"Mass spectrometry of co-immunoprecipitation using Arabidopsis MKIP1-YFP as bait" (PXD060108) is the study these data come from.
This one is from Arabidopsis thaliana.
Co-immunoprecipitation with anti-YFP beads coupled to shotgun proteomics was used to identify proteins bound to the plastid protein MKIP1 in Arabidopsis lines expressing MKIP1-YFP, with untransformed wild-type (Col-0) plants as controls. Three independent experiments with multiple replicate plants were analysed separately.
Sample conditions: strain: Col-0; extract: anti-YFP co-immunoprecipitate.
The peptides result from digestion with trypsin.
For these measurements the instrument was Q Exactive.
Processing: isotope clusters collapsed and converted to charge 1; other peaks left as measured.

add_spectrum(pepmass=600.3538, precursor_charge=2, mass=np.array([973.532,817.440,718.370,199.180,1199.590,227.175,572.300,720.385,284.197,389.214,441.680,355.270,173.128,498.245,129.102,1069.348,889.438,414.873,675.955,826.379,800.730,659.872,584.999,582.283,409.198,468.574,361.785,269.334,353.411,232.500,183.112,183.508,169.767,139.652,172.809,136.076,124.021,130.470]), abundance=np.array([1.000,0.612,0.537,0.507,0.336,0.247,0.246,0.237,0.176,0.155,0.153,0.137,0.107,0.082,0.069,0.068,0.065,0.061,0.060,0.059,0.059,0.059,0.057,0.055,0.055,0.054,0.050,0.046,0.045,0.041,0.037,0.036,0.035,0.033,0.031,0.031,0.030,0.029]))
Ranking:
1) LLGVVTEVNQK: near certain
Calculated monoisotopic mass: 1198.6921 Da
Matched intensity: 58%
Matched peaks:
| m/z | ion |
|---|---|
| 129.102 | y1-H2O |
| 199.180 | a2 |
| 227.175 | b2 |
| 284.197 | b3 |
| 389.214 | y3 |
| 718.370 | y6 |
| 817.440 | y7 |
| 973.532 | y9 |